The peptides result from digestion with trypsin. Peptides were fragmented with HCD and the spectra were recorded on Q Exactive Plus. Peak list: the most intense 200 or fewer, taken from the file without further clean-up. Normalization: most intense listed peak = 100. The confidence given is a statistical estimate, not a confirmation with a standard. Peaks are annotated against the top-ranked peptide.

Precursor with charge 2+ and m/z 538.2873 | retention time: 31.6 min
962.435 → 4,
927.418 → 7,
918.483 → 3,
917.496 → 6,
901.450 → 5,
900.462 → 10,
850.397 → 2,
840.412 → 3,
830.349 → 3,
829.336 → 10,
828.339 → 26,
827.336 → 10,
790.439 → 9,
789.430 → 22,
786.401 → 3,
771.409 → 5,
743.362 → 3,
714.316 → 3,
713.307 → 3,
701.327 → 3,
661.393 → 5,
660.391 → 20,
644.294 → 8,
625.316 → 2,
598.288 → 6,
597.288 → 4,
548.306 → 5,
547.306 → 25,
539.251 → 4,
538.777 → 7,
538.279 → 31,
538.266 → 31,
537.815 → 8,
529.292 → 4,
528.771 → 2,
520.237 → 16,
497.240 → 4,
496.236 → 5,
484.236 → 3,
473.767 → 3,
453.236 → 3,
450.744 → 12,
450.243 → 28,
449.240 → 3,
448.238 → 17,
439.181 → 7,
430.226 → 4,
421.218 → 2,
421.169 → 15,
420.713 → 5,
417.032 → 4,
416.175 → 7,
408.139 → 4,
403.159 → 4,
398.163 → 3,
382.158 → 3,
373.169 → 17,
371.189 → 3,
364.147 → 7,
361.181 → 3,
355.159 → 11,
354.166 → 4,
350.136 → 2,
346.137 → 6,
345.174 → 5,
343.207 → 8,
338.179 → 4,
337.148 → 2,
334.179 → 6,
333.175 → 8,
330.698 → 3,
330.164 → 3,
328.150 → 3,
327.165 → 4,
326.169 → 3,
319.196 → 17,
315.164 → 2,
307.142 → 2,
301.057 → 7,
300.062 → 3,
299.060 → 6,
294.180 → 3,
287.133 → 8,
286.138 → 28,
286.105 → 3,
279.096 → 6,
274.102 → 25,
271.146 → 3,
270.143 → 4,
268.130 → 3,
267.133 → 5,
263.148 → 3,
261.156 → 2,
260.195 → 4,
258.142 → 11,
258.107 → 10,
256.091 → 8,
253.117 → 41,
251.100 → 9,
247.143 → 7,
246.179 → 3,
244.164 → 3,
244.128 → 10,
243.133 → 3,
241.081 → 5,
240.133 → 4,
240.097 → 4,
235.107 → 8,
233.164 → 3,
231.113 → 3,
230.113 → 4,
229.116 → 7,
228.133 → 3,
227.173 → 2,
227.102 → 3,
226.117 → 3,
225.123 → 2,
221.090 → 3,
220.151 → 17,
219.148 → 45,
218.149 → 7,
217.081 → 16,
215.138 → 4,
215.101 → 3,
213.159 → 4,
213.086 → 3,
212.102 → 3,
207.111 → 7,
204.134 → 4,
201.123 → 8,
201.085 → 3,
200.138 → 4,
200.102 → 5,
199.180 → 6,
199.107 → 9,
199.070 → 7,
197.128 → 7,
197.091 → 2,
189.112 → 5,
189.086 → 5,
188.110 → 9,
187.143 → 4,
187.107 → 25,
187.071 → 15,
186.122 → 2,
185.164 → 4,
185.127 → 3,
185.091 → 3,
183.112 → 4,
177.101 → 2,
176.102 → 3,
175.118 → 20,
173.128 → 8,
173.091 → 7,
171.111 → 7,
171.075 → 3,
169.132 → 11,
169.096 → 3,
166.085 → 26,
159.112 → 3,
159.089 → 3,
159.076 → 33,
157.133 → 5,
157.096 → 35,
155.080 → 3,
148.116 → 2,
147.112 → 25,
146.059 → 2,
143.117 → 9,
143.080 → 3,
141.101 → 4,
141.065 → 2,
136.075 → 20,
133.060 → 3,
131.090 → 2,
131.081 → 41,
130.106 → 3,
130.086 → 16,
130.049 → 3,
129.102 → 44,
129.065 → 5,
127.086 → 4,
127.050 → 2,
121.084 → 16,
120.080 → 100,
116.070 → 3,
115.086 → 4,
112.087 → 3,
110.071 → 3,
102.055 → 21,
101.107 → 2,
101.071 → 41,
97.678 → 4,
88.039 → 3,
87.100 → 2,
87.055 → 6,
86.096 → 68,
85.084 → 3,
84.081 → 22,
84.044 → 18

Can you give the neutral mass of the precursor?
1074.560 Da, where the mass equals 2 times (m/z − 1.00728).

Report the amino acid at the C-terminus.
Residue: lysine (K).

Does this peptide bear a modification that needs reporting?
No, nothing to report.

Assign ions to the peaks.
84.044 (Imm-E-H2O) | 84.081 (Imm-K-NH3) | 85.084 (Imm-K-NH3 iso1) | 86.096 (Imm-L/I) | 87.100 (Imm-L/I iso1) | 101.071 (Imm-Q) | 101.107 (Imm-K) | 102.055 (Imm-E) | 129.102 (y1-H2O) | 130.086 (y1-NH3) | 130.106 (y1-H2O iso1) | 131.081 (a2) | 131.090 (y1-NH3 iso1) | 141.065 (b2-H2O) | 147.112 (y1) | 148.116 (y1 iso1) | 159.076 (b2) | 200.138 (y2-H2O) | 201.123 (y2-NH3) | 218.149 (y2) | 287.133 (b3) | 319.196 (y3) | 330.164 (VET internal) | 330.698 (y6²⁺) | 371.189 (QEI internal) | 398.163 (b4-H2O) | 416.175 (b4) | 430.226 (y4-H2O) | 448.238 (y4) | 449.240 (y4 iso1) | 450.243 (y8-H2O²⁺) | 450.744 (y8-H2O²⁺ iso1) | 529.292 (y5-H2O) | 538.279 (parent²⁺) | 538.777 (parent²⁺ iso1) | 547.306 (y5) | 548.306 (y5 iso1) | 660.391 (y6) | 661.393 (y6 iso1) | 789.430 (y7) | 790.439 (y7 iso1) | 840.412 (b8-H2O) | 900.462 (y8-NH3) | 917.496 (y8)

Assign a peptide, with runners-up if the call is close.
SAQEIVETAK - 0.99